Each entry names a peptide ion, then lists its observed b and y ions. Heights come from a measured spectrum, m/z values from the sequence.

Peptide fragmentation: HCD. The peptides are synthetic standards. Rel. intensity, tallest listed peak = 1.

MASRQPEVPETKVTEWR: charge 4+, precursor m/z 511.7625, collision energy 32
mz = 175.119 int = 0.11 ann = y1
mz = 203.085 int = 0.15 ann = b2
mz = 287.642 int = 0.05 ann = b5^2
mz = 290.117 int = 0.01 ann = b3
mz = 336.168 int = 0.04 ann = b6^2
mz = 361.198 int = 0.46 ann = y2
mz = 382.536 int = 0.21 ann = y9^3
mz = 400.690 int = 0.15 ann = b7^2
mz = 409.730 int = 0.08 ann = y6^2
mz = 446.218 int = 0.06 ann = b4
mz = 450.224 int = 0.03 ann = b8^2
mz = 460.253 int = 0.29 ann = y7^2
mz = 490.241 int = 0.10 ann = y3
mz = 490.924 int = 0.03 ann = y12^3
mz = 524.775 int = 0.08 ann = y8^2
mz = 573.301 int = 1.00 ann = y9^2
mz = 585.644 int = 0.01 ann = y14^3
mz = 591.289 int = 0.56 ann = y4
mz = 614.655 int = 0.42 ann = y15^3
mz = 622.835 int = 0.17 ann = y10^2
mz = 623.977 int = 0.01 ann = b16^3
mz = 638.334 int = 0.72 ann = y16^3
mz = 671.329 int = 0.03 ann = b6
mz = 687.357 int = 0.02 ann = y11^2
mz = 690.357 int = 0.63 ann = y5
mz = 735.883 int = 0.04 ann = y12^2
mz = 800.372 int = 0.33 ann = b7
mz = 818.452 int = 0.16 ann = y6
mz = 899.440 int = 0.12 ann = b8
mz = 919.500 int = 0.27 ann = y7
mz = 996.493 int = 0.02 ann = b9
mz = 1048.542 int = 0.10 ann = y8
mz = 1145.595 int = 0.16 ann = y9

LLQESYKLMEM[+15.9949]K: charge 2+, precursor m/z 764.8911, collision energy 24
mz = 147.113 int = 0.08 ann = y1
mz = 227.175 int = 0.17 ann = b2
mz = 294.148 int = 0.31 ann = y2
mz = 355.234 int = 0.19 ann = b3
mz = 423.191 int = 0.12 ann = y3
mz = 484.277 int = 0.12 ann = b4
mz = 523.256 int = 0.03 ann = y8^2
mz = 554.231 int = 0.16 ann = y4
mz = 571.309 int = 0.04 ann = b5
mz = 651.807 int = 1.00 ann = y10^2
mz = 667.315 int = 0.18 ann = y5
mz = 708.349 int = 0.38 ann = y11^2
mz = 734.372 int = 0.04 ann = b6
mz = 795.410 int = 0.16 ann = y6
mz = 862.467 int = 0.03 ann = b7
mz = 958.474 int = 0.21 ann = y7
mz = 975.551 int = 0.14 ann = b8
mz = 1045.506 int = 0.27 ann = y8
mz = 1106.591 int = 0.11 ann = b9
mz = 1174.548 int = 0.30 ann = y9
mz = 1235.634 int = 0.20 ann = b10
mz = 1302.607 int = 0.15 ann = y10

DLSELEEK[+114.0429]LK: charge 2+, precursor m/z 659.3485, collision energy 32
mz = 147.113 int = 0.12 ann = y1
mz = 229.118 int = 0.53 ann = b2
mz = 260.197 int = 0.10 ann = y2
mz = 316.150 int = 0.19 ann = b3
mz = 437.256 int = 0.08 ann = y6^2
mz = 445.193 int = 0.11 ann = b4
mz = 502.335 int = 0.20 ann = y3
mz = 545.293 int = 0.10 ann = y8^2
mz = 558.277 int = 0.05 ann = b5
mz = 631.377 int = 0.34 ann = y4
mz = 687.320 int = 0.02 ann = b6
mz = 760.420 int = 0.72 ann = y5
mz = 873.504 int = 0.86 ann = y6
mz = 1002.547 int = 0.39 ann = y7
mz = 1058.500 int = 0.03 ann = b8
mz = 1089.579 int = 1.00 ann = y8

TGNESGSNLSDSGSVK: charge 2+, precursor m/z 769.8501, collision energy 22
mz = 147.113 int = 0.22 ann = y1
mz = 159.076 int = 0.05 ann = b2
mz = 246.181 int = 0.11 ann = y2
mz = 273.119 int = 0.29 ann = b3
mz = 333.213 int = 0.08 ann = y3
mz = 390.235 int = 0.14 ann = y4
mz = 402.162 int = 0.87 ann = b4
mz = 477.267 int = 0.36 ann = y5
mz = 489.194 int = 0.39 ann = b5
mz = 546.215 int = 0.10 ann = b6
mz = 592.294 int = 0.29 ann = y6
mz = 633.247 int = 0.11 ann = b7
mz = 633.794 int = 0.07 ann = y13^2
mz = 679.326 int = 1.00 ann = y7
mz = 690.815 int = 0.61 ann = y14^2
mz = 719.326 int = 0.18 ann = y15^2
mz = 747.290 int = 0.13 ann = b8
mz = 792.410 int = 0.40 ann = y8
mz = 860.374 int = 0.32 ann = b9
mz = 906.453 int = 0.33 ann = y9
mz = 947.406 int = 0.06 ann = b10
mz = 993.485 int = 0.31 ann = y10
mz = 1050.506 int = 0.83 ann = y11
mz = 1062.433 int = 0.16 ann = b11
mz = 1137.538 int = 0.97 ann = y12
mz = 1149.465 int = 0.03 ann = b12
mz = 1206.487 int = 0.02 ann = b13
mz = 1266.581 int = 0.23 ann = y13
mz = 1293.519 int = 0.04 ann = b14
mz = 1392.587 int = 0.08 ann = b15

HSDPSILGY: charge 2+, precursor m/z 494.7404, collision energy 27
mz = 182.081 int = 0.74 ann = y1
mz = 225.098 int = 0.04 ann = b2
mz = 239.103 int = 0.81 ann = y2
mz = 319.151 int = 0.04 ann = b6^2
mz = 340.125 int = 0.16 ann = b3
mz = 352.187 int = 0.15 ann = y3
mz = 375.693 int = 0.06 ann = b7^2
mz = 404.203 int = 0.02 ann = b8^2
mz = 437.178 int = 0.01 ann = b4
mz = 524.210 int = 0.18 ann = b5
mz = 637.294 int = 1.00 ann = b6
mz = 750.378 int = 0.67 ann = b7
mz = 807.400 int = 0.32 ann = b8

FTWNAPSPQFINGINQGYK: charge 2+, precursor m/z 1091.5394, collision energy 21
mz = 147.113 int = 0.02 ann = y1
mz = 367.198 int = 0.09 ann = y3
mz = 495.256 int = 0.04 ann = y4
mz = 549.246 int = 0.11 ann = b4
mz = 609.299 int = 0.18 ann = y5
mz = 620.283 int = 0.58 ann = b5
mz = 689.859 int = 0.04 ann = y12^2
mz = 779.405 int = 0.09 ann = y7
mz = 781.902 int = 0.27 ann = y14^2
mz = 804.367 int = 0.13 ann = b7
mz = 817.420 int = 0.18 ann = y15^2
mz = 874.442 int = 0.11 ann = y16^2
mz = 893.448 int = 0.27 ann = y8
mz = 967.481 int = 0.27 ann = y17^2
mz = 1006.532 int = 0.09 ann = y9
mz = 1029.479 int = 0.04 ann = b9
mz = 1153.600 int = 0.09 ann = y10
mz = 1176.547 int = 0.04 ann = b10
mz = 1289.631 int = 0.07 ann = b11
mz = 1378.711 int = 0.29 ann = y12
mz = 1403.674 int = 0.02 ann = b12
mz = 1465.743 int = 0.04 ann = y13
mz = 1562.796 int = 1.00 ann = y14
mz = 1573.780 int = 0.04 ann = b14
mz = 1633.833 int = 0.11 ann = y15
mz = 1747.876 int = 0.02 ann = y16

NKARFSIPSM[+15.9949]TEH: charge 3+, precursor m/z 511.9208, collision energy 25
mz = 156.077 int = 0.34 ann = y1
mz = 243.145 int = 0.03 ann = b2
mz = 267.105 int = 0.01 ann = y4^2
mz = 285.119 int = 0.02 ann = y2
mz = 352.696 int = 0.08 ann = b6^2
mz = 359.147 int = 1.00 ann = y6^2
mz = 386.167 int = 0.02 ann = y3
mz = 409.238 int = 0.54 ann = b7^2
mz = 415.689 int = 0.02 ann = y7^2
mz = 457.764 int = 0.05 ann = b8^2
mz = 501.280 int = 0.02 ann = b9^2
mz = 533.202 int = 0.03 ann = y4
mz = 574.798 int = 0.02 ann = b10^2
mz = 610.790 int = 0.02 ann = y10^2
mz = 620.234 int = 0.10 ann = y5
mz = 625.322 int = 0.03 ann = b11^2
mz = 646.309 int = 0.40 ann = y11^2
mz = 689.843 int = 0.12 ann = b12^2
mz = 704.384 int = 0.06 ann = b6
mz = 710.356 int = 0.04 ann = y12^2
mz = 717.287 int = 0.60 ann = y6
mz = 817.468 int = 0.31 ann = b7

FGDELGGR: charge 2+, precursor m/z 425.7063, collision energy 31
mz = 175.119 int = 0.13 ann = y1
mz = 205.097 int = 0.21 ann = b2
mz = 232.140 int = 0.03 ann = y2
mz = 289.162 int = 0.40 ann = y3
mz = 320.124 int = 0.17 ann = b3
mz = 402.246 int = 0.45 ann = y4
mz = 449.167 int = 0.03 ann = b4
mz = 531.289 int = 0.40 ann = y5
mz = 646.315 int = 0.45 ann = y6
mz = 703.337 int = 1.00 ann = y7